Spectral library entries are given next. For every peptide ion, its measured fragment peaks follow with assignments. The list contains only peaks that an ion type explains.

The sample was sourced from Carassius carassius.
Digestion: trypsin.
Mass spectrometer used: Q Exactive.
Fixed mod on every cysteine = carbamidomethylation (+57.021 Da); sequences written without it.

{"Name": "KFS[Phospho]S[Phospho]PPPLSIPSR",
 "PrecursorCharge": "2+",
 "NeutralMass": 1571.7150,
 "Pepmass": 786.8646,
 "mz_array": [175.118, 276.167, 359.201, 737.877, 866.502, 963.561, 1032.577],
 "intensity_array": [6, 7, 9, 50, 9, 100, 11],
 "ann": ["y1", "b2", "y3", "precursor-H3PO4^2", "y8", "y9", "y10-H3PO4"]}
Reliability: high, 99%